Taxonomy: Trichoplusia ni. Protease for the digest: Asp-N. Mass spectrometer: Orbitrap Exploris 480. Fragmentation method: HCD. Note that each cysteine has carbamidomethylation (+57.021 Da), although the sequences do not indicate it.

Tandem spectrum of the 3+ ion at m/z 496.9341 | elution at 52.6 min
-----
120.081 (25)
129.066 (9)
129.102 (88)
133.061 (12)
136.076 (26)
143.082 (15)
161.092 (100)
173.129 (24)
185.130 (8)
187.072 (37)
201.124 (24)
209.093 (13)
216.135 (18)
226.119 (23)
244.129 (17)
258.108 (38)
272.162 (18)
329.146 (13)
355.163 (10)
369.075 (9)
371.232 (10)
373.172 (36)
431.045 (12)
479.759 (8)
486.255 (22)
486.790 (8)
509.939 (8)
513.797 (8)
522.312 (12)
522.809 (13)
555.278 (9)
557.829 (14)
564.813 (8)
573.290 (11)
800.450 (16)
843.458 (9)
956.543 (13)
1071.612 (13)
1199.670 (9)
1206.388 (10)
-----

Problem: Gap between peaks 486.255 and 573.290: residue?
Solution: Measured gap 87.035 versus residue mass 87.032: a match to serine (S).

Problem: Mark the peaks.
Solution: y2 +AA at 161.092, b2 +DK at 244.129, b3 +E at 373.172, b4 +L at 486.255, b5 +S at 573.290, b7 +KV at 800.450, b10 +SLA at 1071.612, b12 +AG at 1199.670, y2-H2O at 143.082, y4-H2O at 329.146, b2-H2O at 226.119, b3-H2O at 355.163, b5-H2O at 555.278, a2 at 216.135, internal AGE at 258.108, internal SLA at 272.162, internal KEL at 371.232

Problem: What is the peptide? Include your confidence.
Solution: DKELSKVSLAAGEAA
Estimated confidence: 0.99
Next best: -

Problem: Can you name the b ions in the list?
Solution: b2, b3, b4, b5, b7, b10 and b12.

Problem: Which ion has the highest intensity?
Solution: The peak at m/z 161.092 is the ion y2, which here means the last 2 residues (AA), charge 1+.

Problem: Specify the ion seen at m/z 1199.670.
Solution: The peak at m/z 1199.670 is the ion b12, which here means the first 12 residues (DKELSKVSLAAG), charge 1+.

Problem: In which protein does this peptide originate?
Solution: Perilipin-4-like isoform X1 (LOC113502218, A0A7E5WFK9), residues 79 to 93.